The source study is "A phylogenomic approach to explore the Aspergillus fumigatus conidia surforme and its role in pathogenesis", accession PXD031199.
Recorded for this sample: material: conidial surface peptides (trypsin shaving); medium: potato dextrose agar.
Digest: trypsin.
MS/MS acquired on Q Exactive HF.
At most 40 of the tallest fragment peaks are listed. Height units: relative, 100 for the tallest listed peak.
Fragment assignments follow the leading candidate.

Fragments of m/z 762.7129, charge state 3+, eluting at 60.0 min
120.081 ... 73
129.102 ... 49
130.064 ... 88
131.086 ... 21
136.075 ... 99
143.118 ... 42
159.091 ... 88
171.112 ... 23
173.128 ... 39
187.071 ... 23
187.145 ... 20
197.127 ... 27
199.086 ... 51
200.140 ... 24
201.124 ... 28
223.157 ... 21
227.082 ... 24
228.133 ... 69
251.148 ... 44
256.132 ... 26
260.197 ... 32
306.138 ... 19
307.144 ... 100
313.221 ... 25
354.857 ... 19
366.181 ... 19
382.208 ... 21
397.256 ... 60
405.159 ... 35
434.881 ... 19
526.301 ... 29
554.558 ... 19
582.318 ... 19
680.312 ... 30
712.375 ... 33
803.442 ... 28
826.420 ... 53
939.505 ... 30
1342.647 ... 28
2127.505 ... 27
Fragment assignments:
| m/z | ion |
|---|---|
| 260.20 | y2 +LK |
| 397.26 | y3 +H |
| 526.30 | y4 +E |
| 712.38 | y5 +W |
| 826.42 | y6 +N |
| 939.51 | y7 +L |
| 171.11 | b2 +LG |
| 228.13 | b3 +G |
| 129.10 | y1-H2O |
| 143.12 | a2 |
| 200.14 | a3 |
| 405.16 | int M[+15.9949]AW |
| 159.09 | imm W |
Plausible peptides:
* LGGIM[+15.9949]AWSLGEDTLNWEHLK: high, 90%
Mods: oxidation on M5
Explained intensity: 37%
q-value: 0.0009
Source protein: chitinase (AFUA_3G07160, A4D9F7)
Precursor neutral mass: 2285.117 Da
Order not shown by the fragments: L1-G2, I4-T13, L19-K20